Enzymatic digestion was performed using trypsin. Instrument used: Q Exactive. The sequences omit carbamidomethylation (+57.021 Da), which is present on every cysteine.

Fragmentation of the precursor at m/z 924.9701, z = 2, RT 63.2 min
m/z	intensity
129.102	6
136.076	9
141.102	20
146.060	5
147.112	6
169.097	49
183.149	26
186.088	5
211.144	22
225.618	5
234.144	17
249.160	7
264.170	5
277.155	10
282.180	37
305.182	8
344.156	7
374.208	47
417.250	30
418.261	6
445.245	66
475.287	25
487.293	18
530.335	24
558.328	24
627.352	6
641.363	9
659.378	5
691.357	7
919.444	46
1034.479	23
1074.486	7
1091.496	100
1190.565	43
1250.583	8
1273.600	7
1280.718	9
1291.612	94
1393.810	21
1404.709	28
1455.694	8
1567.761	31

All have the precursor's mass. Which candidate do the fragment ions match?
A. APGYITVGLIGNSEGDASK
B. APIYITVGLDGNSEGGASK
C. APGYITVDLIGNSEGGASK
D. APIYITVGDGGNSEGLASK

Option D, APIYITVGDGGNSEGLASK.

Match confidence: 99%
Ion assignments: 1091.496 [y12+], 1291.612 [y14+], 445.245 [b4+], 169.097 [b2+], 374.208 [int PIY], 919.444 [y10+], 1190.565 [y13+], 282.180 [b3+], 1567.761 [y16+], 417.250 [a4+], 1404.709 [y15+], 183.149 [int PI-CO], 475.287 [y5+], 530.335 [a5+], 558.328 [b5+], 1034.479 [y11+], 211.144 [int PI], 141.102 [a2+], 487.293 [int PIYI], 234.144 [y2+], 277.155 [int IY], 641.363 [b6-H2O+], 136.076 [Y immonium], 305.182 [y3+], 1074.486 [y12-NH3+], 249.160 [int IY-CO], 691.357 [y7+], 1273.600 [y14-H2O+], 147.112 [y1+], 129.102 [y1-H2O+], 418.261 [y4+], 659.378 [b6+], 264.170 [b3-H2O+]